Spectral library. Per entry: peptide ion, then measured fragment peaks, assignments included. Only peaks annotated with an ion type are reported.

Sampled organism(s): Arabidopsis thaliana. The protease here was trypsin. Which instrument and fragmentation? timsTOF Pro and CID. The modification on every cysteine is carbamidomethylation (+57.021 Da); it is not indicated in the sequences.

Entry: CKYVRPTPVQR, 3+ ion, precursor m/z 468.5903
(303.185, 6) (y2),(402.247, 7) (y3),(427.263, 8) (y7++),(452.199, 6) (b3),(462.911, 4) (prec-NH3+++),(481.295, 3) (y4-H2O),(482.283, 6) (y4-NH3),(499.292, 6) (y4),(600.358, 4) (y5),(613.865, 4) (y10-NH3++),
(622.369, 12) (y10++),(697.412, 27) (y6),(707.377, 11) (b5),(836.486, 18) (y7-NH3),(935.538, 6) (y8-NH3),(952.579, 20) (y8),(1115.650, 100) (y9)
Confidence in the match: 0.99

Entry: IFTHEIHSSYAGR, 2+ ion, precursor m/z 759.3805
(233.167, 1) (a2),(344.205, 2) (b3-H2O),(368.159, 1) (internal THE),(471.281, 1) (a4),(481.265, 2) (b4-H2O),(499.276, 3) (b4),(570.278, 1) (y10-NH3++),(600.326, 3) (a5),(620.308, 3) (y11-H2O++),(628.318, 5) (b5),
(640.311, 3) (y6),(741.408, 2) (b6),(777.375, 21) (y7),(890.450, 5) (y8),(1019.513, 4) (y9),(1156.557, 14) (y10),(1257.616, 14) (y11),(1404.678, 9) (y12),(1517.771, 100) (prec)
Confidence in the match: 0.99

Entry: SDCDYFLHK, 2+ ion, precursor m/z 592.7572
(284.173, 19) (y2),(363.093, 7) (b3),(391.096, 15) (internal DCD),(397.255, 19) (y3),(540.245, 16) (y8-H2O++),(544.327, 20) (y4),(623.186, 10) (b5-H2O),(641.200, 11) (b5),(707.399, 63) (y5),(788.267, 7) (b6),
(822.419, 74) (y6),(964.435, 15) (y7-H2O),(982.454, 100) (y7),(1097.489, 63) (y8)
Confidence in the match: 0.99

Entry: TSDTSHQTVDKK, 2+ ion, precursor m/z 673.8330
(275.210, 5) (y2),(304.119, 3) (b3),(387.156, 3) (b4-H2O),(390.233, 4) (y3),(428.240, 5) (y7++),(489.310, 2) (y4),(570.789, 5) (y10-H2O++),(623.306, 4) (y11++),(623.802, 4) (y11++ isotope),(665.326, 4) (prec-NH3++),
(701.389, 2) (y6-NH3),(718.423, 8) (y6),(757.323, 3) (b7),(841.338, 2) (b8-NH3),(855.474, 3) (y7),(942.515, 3) (y8),(1025.525, 3) (y9-H2O),(1026.548, 3) (y9-NH3),(1055.451, 2) (b10-NH3),(1072.435, 3) (b10),
(1158.581, 3) (y10),(1346.672, 100) (prec)
Confidence in the match: 0.99